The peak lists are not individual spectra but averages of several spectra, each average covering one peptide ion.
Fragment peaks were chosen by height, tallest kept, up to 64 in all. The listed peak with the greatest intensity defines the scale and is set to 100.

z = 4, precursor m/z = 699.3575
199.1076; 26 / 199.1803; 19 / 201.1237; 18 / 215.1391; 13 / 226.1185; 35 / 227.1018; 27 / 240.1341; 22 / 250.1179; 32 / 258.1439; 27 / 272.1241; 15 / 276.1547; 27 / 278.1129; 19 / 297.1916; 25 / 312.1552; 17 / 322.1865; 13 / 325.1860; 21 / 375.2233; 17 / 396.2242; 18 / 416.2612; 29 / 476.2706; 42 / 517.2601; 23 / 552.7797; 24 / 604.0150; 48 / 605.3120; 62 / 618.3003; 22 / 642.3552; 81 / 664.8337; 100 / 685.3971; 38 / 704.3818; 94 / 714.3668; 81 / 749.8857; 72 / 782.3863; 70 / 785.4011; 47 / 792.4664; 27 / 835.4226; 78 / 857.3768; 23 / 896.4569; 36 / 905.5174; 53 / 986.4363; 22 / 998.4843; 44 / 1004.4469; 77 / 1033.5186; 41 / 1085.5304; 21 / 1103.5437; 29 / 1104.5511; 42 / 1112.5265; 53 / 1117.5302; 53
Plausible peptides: {"GVDIHLHETTPAGVAAINYMVETVEK": "99%"}
Mods: none
Chemical formula: C123H196N32O40S
Matched intensity: 54%
Cleavages seen: 15 of 25
Organism: Escherichia coli
Residues whose order the peaks leave open: G1-D3, I4-H7, E8-T10, P11-G13, E25-K26
What each peak is:
199.1076; 26 (int. TP) / 199.1803; 19 (n/a) / 201.1237; 18 (int. TV) / 215.1391; 13 (n/a) / 226.1185; 35 (int. PAG) / 227.1018; 27 (n/a) / 240.1341; 22 (n/a) / 250.1179; 32 (int. NY-CO) / 258.1439; 27 (b(7)³⁺) / 272.1241; 15 (b(3)) / 276.1547; 27 (y(2)) / 278.1129; 19 (int. NY) / 297.1916; 25 (n/a) / 312.1552; 17 (n/a) / 322.1865; 13 (n/a) / 325.1860; 21 (int. PAGV) / 375.2233; 17 (y(3)) / 396.2242; 18 (int. PAGVA) / 416.2612; 29 (n/a) / 476.2706; 42 (y(4)) / 517.2601; 23 (n/a) / 552.7797; 24 (n/a) / 604.0150; 48 (n/a) / 605.3120; 62 (y(5)) / 618.3003; 22 (n/a) / 642.3552; 81 (n/a) / 664.8337; 100 (b(13)²⁺) / 685.3971; 38 (n/a) / 704.3818; 94 (y(6)) / 714.3668; 81 (b(14)²⁺) / 749.8857; 72 (b(15)²⁺) / 782.3863; 70 (n/a) / 785.4011; 47 (b(16)²⁺) / 792.4664; 27 (n/a) / 835.4226; 78 (y(7)) / 857.3768; 23 (n/a) / 896.4569; 36 (n/a) / 905.5174; 53 (n/a) / 986.4363; 22 (n/a) / 998.4843; 44 (y(8)) / 1004.4469; 77 (n/a) / 1033.5186; 41 (n/a) / 1085.5304; 21 (b(10)-H2O) / 1103.5437; 29 (b(10)) / 1104.5511; 42 (n/a) / 1112.5265; 53 (y(9)) / 1117.5302; 53 (n/a)

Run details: Organism(s): Escherichia coli. Frag. method: HCD.